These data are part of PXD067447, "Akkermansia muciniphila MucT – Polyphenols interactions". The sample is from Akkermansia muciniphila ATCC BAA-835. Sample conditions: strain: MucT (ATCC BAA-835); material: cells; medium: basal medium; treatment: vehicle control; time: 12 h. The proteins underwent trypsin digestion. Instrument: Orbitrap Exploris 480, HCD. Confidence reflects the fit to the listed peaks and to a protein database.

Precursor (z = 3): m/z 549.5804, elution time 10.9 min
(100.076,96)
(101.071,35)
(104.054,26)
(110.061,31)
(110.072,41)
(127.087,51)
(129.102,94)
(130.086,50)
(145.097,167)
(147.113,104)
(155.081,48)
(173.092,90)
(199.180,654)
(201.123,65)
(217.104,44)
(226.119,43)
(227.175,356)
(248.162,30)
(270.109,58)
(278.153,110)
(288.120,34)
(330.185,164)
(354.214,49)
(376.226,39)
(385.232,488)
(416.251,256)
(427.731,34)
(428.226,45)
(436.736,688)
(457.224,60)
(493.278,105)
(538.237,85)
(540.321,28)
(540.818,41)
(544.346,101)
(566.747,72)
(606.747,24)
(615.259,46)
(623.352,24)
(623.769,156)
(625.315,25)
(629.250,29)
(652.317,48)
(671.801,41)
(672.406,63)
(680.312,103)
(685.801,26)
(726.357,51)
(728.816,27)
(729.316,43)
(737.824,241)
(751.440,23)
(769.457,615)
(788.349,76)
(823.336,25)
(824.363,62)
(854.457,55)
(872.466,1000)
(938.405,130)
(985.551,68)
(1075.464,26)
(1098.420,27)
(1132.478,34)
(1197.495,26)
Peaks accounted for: 104.054 (Imm-M); 110.072 (Imm-H); 129.102 (y1-18); 130.086 (y1-17); 145.097 (a2); 147.113 (y1); 155.081 (b2-18); 173.092 (b2); 270.109 (b3-18); 278.153 (y2); 288.120 (b3); 538.237 (y9^2+); 566.747 (y10^2+); 615.259 (y11-17^2+); 623.769 (y11^2+); 652.317 (y5); 671.801 (y12-17^2+); 680.312 (y12^2+); 728.816 (y13-18^2+); 729.316 (y13-17^2+); 737.824 (y13^2+); 788.349 (y14^2+); 824.363 (y7); 938.405 (y8); 1075.464 (y9); 1132.478 (y10)
ID: ATDINGHNGDC(+71.04)TVMK (prob. 70%) or none of these (prob. 30%)